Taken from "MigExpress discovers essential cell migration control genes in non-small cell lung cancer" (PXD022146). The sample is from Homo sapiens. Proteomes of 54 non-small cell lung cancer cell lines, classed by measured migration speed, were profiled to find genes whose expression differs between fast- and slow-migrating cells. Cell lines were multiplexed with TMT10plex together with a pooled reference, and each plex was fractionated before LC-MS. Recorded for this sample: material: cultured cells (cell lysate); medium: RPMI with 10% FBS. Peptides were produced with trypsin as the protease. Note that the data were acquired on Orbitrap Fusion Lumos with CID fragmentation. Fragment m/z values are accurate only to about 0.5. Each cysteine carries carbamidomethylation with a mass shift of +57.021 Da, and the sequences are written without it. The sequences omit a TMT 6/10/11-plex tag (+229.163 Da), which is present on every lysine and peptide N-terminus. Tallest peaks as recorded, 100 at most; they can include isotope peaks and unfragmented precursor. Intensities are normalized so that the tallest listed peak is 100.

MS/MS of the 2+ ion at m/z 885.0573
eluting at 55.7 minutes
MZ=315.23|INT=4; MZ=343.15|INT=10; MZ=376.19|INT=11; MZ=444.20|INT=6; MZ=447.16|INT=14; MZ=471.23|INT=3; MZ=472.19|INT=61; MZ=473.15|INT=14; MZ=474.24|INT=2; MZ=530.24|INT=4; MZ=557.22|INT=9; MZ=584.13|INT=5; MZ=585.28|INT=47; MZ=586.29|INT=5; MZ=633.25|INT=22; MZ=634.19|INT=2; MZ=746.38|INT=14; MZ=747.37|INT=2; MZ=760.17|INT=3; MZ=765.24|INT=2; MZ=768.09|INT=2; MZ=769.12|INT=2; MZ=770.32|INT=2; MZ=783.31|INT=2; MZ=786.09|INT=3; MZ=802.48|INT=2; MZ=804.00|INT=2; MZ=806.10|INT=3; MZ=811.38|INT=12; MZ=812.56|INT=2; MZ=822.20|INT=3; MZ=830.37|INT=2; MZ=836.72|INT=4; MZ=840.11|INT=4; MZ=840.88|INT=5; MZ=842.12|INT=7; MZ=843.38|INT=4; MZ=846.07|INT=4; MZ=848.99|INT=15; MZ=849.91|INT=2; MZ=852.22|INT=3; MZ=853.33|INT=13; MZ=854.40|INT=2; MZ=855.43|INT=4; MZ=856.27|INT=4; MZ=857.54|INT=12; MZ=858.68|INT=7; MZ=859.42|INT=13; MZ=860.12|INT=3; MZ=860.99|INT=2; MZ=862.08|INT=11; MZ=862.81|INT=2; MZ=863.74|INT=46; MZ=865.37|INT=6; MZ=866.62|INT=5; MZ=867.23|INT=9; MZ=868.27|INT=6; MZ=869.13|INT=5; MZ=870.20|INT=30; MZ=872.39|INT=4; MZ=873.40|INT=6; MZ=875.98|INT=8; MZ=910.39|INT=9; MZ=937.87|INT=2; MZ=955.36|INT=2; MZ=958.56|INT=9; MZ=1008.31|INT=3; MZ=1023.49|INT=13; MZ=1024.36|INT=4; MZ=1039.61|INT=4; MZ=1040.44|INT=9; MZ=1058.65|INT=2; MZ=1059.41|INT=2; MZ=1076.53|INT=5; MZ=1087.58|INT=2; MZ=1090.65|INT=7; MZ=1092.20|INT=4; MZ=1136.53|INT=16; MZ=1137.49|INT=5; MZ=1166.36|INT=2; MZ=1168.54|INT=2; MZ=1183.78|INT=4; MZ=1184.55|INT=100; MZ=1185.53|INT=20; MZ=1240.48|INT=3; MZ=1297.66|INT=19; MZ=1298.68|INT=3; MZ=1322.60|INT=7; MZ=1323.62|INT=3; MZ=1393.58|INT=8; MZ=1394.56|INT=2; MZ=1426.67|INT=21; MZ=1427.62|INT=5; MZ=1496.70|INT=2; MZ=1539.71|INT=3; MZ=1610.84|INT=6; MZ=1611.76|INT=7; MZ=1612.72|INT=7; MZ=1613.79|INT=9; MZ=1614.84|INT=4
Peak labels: y1 (376.19), y2 (447.16), y3 (633.25), y4 (746.38), y5 (859.42), y6 (958.56), y7 (1087.58), y8 (1184.55), y9 (1297.66), y10 (1426.67), b1 (343.15), b2 (472.19), b3 (585.28), b5 (811.38), b6 (910.39), b7 (1023.49), b8 (1136.53), b9 (1322.60), b10 (1393.58), a1 (315.23), a2 (444.20), a3 (557.22), a5 (783.31), parent-H2O²⁺ (875.98), b2 isotope (473.15), b3 isotope (586.29), y3 isotope (634.19), y4 isotope (747.37), b5 isotope (812.56), b7 isotope (1024.36), b8 isotope (1137.49), y8 isotope (1185.53), y9 isotope (1298.68), b9 isotope (1323.62), b10 isotope (1394.56), y10 isotope (1427.62)
First choice: IEIPEVLLWAK
P(correct): 0.99
Modifications: only the fixed ones | Chemical formula: C80[13C]8H143N15[15N]2O20 | Calculated monoisotopic mass: 1768.0904 Da | Precursor mass error: +5.4 ppm | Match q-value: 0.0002 | Organism: Homo sapiens